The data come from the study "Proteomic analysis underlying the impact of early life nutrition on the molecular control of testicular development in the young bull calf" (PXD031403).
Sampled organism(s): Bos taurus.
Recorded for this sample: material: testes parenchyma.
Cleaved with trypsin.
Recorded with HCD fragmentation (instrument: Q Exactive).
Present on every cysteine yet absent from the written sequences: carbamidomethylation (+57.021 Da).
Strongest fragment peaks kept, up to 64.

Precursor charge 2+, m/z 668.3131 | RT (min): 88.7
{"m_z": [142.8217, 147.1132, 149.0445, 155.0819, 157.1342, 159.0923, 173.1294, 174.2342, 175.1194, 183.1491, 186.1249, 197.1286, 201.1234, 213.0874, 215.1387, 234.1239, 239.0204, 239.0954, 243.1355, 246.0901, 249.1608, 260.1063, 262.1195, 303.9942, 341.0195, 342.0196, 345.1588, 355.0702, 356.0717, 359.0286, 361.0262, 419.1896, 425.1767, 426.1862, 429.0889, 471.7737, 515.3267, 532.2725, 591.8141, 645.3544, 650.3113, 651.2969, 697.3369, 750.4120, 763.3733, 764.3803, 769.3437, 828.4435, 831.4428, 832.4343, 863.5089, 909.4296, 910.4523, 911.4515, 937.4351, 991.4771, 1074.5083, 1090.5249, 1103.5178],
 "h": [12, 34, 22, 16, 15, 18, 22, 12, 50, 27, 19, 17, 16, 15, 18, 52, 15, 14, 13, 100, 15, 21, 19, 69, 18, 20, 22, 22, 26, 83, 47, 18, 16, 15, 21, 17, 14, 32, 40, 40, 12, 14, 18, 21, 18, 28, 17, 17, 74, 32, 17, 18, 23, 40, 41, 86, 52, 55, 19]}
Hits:
1. MNVCWLLEDR [very strong]
PTMs: only the fixed ones
Elemental formula: C57H90N16O17S2
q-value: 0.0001
Species: Bos taurus
Measured neutral mass: 1334.612 Da
Order not shown by the fragments: M1-N2, E8-D9
Peak assignments: Imm-W 159.0923, y1 175.1194, b2 246.0901, b3 345.1588, y3 419.1896, y4 532.2725, y5 645.3544, y6 831.4428, y7 991.4771, y8 1090.5249